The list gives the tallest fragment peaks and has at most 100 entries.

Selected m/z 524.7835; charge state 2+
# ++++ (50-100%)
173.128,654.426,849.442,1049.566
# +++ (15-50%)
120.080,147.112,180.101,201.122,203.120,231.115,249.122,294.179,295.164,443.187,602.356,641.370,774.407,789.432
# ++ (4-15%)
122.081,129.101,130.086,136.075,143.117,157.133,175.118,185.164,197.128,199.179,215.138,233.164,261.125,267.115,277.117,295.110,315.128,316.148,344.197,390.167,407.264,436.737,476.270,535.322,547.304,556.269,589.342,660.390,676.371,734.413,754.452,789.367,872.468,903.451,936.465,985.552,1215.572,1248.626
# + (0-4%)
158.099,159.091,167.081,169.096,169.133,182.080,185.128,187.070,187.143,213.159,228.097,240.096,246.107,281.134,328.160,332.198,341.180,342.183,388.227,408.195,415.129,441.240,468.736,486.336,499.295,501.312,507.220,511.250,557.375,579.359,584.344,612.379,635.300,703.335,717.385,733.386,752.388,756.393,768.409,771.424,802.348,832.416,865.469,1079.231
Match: M[+15.9949]FLGPVNVR
Reliability: 0.90
Alternatives: none close
Mods: oxidation on M1 | Calculated mass: 1047.5535 Da | Cleavages seen: 5 of 8 | Residues whose order the peaks leave open: M1-F2, P5-V6, N7-V8
Peak assignments:
mz,ion
120.080,imm F
175.118,y1
267.115,a2
295.110,b2
344.197,b3-CH4SO
388.227,y3
408.195,b3
584.344,y5
641.370,y6
754.452,y7

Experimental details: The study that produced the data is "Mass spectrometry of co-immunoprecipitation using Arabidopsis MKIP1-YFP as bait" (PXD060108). Source species: Arabidopsis thaliana. The sample: strain: Col-0; extract: anti-YFP co-immunoprecipitate. The protease here was trypsin. Note that the instrument was Q Exactive. Processing: isotope clusters collapsed and converted to charge 1; other peaks left as measured.